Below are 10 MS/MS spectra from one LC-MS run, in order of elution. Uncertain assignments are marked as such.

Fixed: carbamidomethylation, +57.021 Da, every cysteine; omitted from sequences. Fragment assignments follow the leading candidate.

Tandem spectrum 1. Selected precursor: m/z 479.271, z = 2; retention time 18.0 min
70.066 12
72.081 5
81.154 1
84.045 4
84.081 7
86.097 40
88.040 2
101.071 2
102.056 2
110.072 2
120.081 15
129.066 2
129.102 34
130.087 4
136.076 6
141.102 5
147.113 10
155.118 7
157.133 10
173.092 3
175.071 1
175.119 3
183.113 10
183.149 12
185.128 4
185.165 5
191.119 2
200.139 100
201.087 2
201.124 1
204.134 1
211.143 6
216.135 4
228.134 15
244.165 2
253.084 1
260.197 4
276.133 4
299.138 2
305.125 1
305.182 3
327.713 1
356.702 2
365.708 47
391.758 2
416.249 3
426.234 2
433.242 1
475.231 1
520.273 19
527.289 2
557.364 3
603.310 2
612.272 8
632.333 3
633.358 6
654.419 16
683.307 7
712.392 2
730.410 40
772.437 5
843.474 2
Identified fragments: 147.113 (y1), 204.134 (y2), 305.182 (y3), 433.242 (y4), 520.273 (y5), 633.358 (y6), 730.410 (y7), 365.708 (y7²⁺), 228.134 (b2), 129.102 (y1-H2O), 130.087 (y1-NH3), 356.702 (y7-H2O²⁺), 200.139 (a2), 183.113 (internal-IS-H2O), 183.149 (internal-IP-CO), 201.124 (internal-IS), 211.143 (internal-IP), 426.234 (internal-PISQ), 70.066 (P immonium), 84.045 (Q-NH3 immonium), 84.081 (K-NH3 immonium), 86.097 (L/I immonium), 101.071 (Q immonium)
Peptide candidates: {"NIPISQTGK": 0.99}
Mods: none | Share of listed intensity explained: 71% | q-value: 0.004 | Order taken from the database: N1-I2

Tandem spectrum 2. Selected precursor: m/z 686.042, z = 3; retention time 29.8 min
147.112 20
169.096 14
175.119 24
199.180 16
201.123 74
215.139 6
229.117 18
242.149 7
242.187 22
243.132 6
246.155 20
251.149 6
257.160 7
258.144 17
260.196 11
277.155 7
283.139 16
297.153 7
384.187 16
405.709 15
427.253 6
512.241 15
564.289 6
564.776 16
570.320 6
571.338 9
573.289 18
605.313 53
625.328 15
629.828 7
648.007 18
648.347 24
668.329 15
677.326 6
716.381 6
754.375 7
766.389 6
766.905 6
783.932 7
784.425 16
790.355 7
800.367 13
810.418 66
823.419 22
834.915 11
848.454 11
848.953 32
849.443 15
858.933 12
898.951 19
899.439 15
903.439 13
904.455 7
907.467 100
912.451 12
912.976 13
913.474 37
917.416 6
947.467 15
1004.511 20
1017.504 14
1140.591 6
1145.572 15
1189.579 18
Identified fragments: 147.112 (y1), 810.418 (y6), 405.709 (y6²⁺), 947.467 (y7), 1189.579 (y9), 766.389 (y12²⁺), 823.419 (y13²⁺), 858.933 (y14²⁺), 907.467 (y15²⁺), 605.313 (y15³⁺), 648.007 (y16³⁺), 242.187 (b2), 257.160 (y2-H2O), 258.144 (y2-NH3), 898.951 (y15-NH3²⁺), 283.139 (internal-PAN), 384.187 (internal-PANT), 512.241 (internal-PANTQ), 625.328 (internal-PANTQI), 648.347 (y16³⁺ 13C)
Peptide candidates: {"IKPANTQIELHPYFQQK via the M+1 peak": 0.99}
Mods: none | Share of listed intensity explained: 45% | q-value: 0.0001 | Organism: Psylliodes chrysocephalus | Order taken from the database: T6-I8, E9-L10, P12-Q16

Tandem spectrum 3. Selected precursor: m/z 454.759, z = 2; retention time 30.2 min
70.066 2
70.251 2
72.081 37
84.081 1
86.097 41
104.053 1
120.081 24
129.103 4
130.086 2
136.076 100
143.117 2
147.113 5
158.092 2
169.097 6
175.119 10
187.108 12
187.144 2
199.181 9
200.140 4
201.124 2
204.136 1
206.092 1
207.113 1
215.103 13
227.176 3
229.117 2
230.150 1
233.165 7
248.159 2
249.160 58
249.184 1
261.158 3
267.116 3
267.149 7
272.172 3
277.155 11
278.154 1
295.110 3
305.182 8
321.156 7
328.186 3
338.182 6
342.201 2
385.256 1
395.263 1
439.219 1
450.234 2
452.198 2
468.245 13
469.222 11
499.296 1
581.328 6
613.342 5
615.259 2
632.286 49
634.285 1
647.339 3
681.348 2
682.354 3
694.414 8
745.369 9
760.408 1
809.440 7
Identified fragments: no assignments
Peptide candidates: not identified

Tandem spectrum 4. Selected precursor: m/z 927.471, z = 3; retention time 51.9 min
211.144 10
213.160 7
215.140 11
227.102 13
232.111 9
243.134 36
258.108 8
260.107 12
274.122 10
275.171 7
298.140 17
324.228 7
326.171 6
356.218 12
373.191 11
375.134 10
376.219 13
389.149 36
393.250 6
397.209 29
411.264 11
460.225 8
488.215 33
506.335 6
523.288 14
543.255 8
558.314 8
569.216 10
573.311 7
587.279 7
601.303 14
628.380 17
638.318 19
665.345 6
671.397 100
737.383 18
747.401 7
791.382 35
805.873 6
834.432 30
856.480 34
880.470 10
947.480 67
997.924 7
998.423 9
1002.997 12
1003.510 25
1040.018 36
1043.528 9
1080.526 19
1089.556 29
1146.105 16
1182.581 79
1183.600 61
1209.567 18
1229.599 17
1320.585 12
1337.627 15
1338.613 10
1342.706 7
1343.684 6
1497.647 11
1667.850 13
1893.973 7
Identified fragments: 628.380 (y5), 880.470 (y7), 1043.528 (y8), 1229.599 (y9), 1342.706 (y10), 1667.850 (y13), 834.432 (y13²⁺), 1893.973 (y15), 947.480 (y15²⁺), 1040.018 (y17²⁺), 1089.556 (y18²⁺), 1146.105 (y19²⁺), 389.149 (b3), 488.215 (b4), 601.303 (b5), 1337.627 (b12), 1002.997 (y16-NH3²⁺), 1209.567 (b20-H2O²⁺), 460.225 (a4), 573.311 (a5), 326.171 (internal-PEV), 373.191 (internal-CVI), 375.134 (internal-DCV)
Peptide candidates: {"LDCVIVGQPEPEVIWYHDERPVK via the M+2 peak": 0.99}
Mods: only the fixed ones | Share of listed intensity explained: 37% | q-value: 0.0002 | Organism: Psylliodes chrysocephalus | Order taken from the database: L1-C3, G7-Q8, P9-E10, P11-E12, H17-D18, E19-K23

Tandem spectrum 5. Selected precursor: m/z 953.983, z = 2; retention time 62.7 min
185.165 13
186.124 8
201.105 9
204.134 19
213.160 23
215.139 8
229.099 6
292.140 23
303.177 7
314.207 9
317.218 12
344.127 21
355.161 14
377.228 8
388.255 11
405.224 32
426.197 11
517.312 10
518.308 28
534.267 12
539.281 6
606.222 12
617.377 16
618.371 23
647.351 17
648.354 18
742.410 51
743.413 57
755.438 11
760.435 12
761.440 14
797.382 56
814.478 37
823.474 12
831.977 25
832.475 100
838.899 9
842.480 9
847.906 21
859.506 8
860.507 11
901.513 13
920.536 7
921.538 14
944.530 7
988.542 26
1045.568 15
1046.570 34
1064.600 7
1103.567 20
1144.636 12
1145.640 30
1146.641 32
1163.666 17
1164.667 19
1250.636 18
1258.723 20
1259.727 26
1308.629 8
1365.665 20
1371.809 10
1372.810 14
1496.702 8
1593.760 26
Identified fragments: 303.177 (y2), 517.312 (y4), 814.478 (y7), 901.513 (y8), 988.542 (y9), 1103.567 (y10), 1250.636 (y11), 1365.665 (y12), 1496.702 (y13), 1593.760 (y14), 797.382 (y14²⁺), 847.906 (y15²⁺), 213.160 (b2), 314.207 (b3), 838.899 (y15-H2O²⁺), 185.165 (a2), 344.127 (internal-PMD), 606.222 (internal-PMDFD)
Peptide candidates: {"VLTPMDFDSSPVTTIQR": 0.75, "something else": 0.25}

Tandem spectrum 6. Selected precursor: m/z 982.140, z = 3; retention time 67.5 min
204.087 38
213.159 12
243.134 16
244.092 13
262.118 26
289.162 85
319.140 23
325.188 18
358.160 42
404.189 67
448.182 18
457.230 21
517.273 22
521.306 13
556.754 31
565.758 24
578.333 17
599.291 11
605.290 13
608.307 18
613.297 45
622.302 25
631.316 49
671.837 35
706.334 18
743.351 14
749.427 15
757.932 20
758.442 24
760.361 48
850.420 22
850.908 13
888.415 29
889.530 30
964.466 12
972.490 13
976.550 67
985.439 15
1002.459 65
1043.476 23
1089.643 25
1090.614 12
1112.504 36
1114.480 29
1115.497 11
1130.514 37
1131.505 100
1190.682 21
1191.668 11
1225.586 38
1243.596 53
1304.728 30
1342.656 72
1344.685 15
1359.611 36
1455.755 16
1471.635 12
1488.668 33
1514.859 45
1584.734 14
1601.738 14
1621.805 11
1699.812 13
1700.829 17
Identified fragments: 289.162 (y2), 404.189 (y3), 517.273 (y4), 631.316 (y5), 760.361 (y6), 888.415 (y7), 1002.459 (y8), 1131.505 (y9), 1359.611 (y11), 1488.668 (y12), 1601.738 (y13), 1700.829 (y14), 850.908 (y14²⁺), 1043.476 (b9), 1130.514 (b10), 565.758 (b10²⁺), 1243.596 (b11), 622.302 (b11²⁺), 1342.656 (b12), 671.837 (b12²⁺), 1455.755 (b13), 1699.812 (b15), 850.420 (b15²⁺), 613.297 (y5-H2O), 985.439 (y8-NH3), 1114.480 (y9-NH3), 1471.635 (y12-NH3), 1584.734 (y13-NH3), 1112.504 (b10-H2O), 556.754 (b10-H2O²⁺), 1225.586 (b11-H2O), 213.159 (internal-IV), 243.134 (internal-LE), 244.092 (internal-EN), 358.160 (internal-LED), 457.230 (internal-VLED)
Peptide candidates: {"LGITNHDEYSIVLEDIENQENIDNR via the M+1 peak": 0.99}
Mods: none | Share of listed intensity explained: 67% | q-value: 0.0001 | Organism: Psylliodes chrysocephalus | Order taken from the database: L1-Y9, N24-R25

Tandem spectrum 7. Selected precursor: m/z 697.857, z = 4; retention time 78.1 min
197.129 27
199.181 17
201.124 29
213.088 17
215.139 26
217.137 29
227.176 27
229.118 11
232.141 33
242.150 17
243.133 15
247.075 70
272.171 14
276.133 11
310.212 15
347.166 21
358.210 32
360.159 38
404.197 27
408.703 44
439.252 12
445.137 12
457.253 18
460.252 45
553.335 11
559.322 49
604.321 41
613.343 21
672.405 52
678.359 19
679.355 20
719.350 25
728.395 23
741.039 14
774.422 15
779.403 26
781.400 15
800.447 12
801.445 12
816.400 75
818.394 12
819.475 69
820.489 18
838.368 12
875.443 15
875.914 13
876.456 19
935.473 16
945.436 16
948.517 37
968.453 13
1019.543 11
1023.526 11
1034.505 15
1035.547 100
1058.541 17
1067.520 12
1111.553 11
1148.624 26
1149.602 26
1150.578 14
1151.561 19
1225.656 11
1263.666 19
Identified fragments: 272.171 (y2), 457.253 (y4), 604.321 (y5), 719.350 (y6), 816.400 (y7), 408.703 (y7²⁺), 945.436 (y8), 1058.541 (y9), 838.368 (b7), 1034.505 (b9)
Peptide candidates: {"FKEFGNDPVLIWSPVIEPDFGQPR via the M+1 peak": 0.90}
Mods: none | Share of listed intensity explained: 18% | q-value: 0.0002 | Organism: Psylliodes chrysocephalus | Order taken from the database: F1-D7, P8-V9, L10-V15, G21-Q22, P23-R24

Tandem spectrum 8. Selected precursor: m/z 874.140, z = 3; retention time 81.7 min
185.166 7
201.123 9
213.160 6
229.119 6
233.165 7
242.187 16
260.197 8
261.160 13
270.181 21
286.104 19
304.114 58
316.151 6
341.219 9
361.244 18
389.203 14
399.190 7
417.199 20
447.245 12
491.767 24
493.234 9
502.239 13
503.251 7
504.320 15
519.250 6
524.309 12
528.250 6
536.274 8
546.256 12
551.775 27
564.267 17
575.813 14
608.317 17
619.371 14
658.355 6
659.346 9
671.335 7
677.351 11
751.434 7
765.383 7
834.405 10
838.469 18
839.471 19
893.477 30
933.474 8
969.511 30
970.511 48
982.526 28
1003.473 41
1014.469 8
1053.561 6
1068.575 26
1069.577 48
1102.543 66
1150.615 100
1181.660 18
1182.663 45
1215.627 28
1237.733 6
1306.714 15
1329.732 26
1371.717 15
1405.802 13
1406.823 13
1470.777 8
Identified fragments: 982.526 (y8), 491.767 (y8²⁺), 1053.561 (y9), 1150.615 (y10), 575.813 (y10²⁺), 1306.714 (y12), 1003.473 (b9), 502.239 (b9²⁺), 1102.543 (b10), 551.775 (b10²⁺), 1215.627 (b11), 608.317 (b11²⁺), 1371.717 (b13), 1470.777 (b14), 201.123 (y2-NH3), 493.234 (b9-H2O²⁺), 677.351 (b13-H2O²⁺), 270.181 (internal-IVG), 503.251 (internal-PYLE), 765.383 (internal-PYLEYV)
Peptide candidates: {"KGPIN[Deamidated]DFTEVIVGVPAPYLEYVAK": 0.80, "something else": 0.20}

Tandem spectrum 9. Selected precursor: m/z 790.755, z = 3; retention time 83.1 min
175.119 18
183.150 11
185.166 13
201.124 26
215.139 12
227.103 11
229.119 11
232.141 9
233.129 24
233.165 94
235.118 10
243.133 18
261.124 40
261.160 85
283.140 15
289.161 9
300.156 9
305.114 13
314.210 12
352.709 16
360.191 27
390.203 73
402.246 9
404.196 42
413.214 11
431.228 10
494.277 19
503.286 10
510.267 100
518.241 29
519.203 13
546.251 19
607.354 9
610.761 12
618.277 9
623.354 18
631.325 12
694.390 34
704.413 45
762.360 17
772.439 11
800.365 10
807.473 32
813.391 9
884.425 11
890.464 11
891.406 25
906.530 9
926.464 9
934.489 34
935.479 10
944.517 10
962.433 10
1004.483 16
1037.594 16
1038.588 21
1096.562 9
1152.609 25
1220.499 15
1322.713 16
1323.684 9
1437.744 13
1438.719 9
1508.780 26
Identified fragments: 413.214 (y3), 510.267 (y4), 623.354 (y5), 694.390 (y6), 807.473 (y7), 1152.609 (y10), 1322.713 (y12), 1437.744 (y13), 1508.780 (y14), 934.489 (y17²⁺), 261.160 (b2), 390.203 (b3), 503.286 (b4), 233.165 (a2), 201.124 (internal-LS[Formyl]-CO), 215.139 (internal-LE-CO), 229.119 (internal-LS[Formyl]), 233.129 (internal-PY-CO), 235.118 (internal-PH), 243.133 (internal-LE), 261.124 (internal-PY), 360.191 (internal-PYV), 431.228 (internal-PYVA)
Peptide candidates: {"FLELPYVADGLS[Formyl]MVIALPHEK": 0.90}
Mods: formylation on S12 | Share of listed intensity explained: 56% | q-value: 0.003 | Organism: Psylliodes chrysocephalus | Order taken from the database: F1-L2, P5-V7, G10-L11, S12-V14, H19-K21

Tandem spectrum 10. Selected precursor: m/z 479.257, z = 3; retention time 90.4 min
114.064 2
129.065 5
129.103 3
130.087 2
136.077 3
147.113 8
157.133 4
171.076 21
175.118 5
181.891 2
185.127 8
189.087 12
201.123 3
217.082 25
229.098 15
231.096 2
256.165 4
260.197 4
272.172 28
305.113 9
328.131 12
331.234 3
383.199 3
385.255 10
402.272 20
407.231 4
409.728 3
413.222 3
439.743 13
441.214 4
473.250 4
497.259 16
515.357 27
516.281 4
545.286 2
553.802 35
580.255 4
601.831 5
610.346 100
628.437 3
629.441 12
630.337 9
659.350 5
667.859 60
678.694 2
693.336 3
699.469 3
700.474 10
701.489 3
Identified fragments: 175.118 (y1), 272.172 (y2), 385.255 (y3), 630.337 (y5), 497.259 (y8²⁺), 553.802 (y9²⁺), 610.346 (y10²⁺), 407.231 (y10³⁺), 667.859 (y11²⁺), 217.082 (b2), 580.255 (b5), 693.336 (b6), 545.286 (y9-NH3²⁺), 601.831 (y10-NH3²⁺), 659.350 (y11-NH3²⁺), 189.087 (a2), 473.250 (precursor-H2O³⁺)
Peptide candidates: {"TDLLDILNMIPR plus a sodium ion in place of a proton (+21.982 Da), site not determined": 0.90}
Organism: Psylliodes chrysocephalus

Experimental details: Taxon: Psylliodes chrysocephalus. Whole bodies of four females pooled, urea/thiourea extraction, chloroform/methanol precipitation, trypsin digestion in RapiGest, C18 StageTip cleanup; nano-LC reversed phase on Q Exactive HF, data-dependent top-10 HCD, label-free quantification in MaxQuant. Recorded for this sample: material: whole body, adult females (pool of 4). The protease here was trypsin. Ions fragmented via HCD.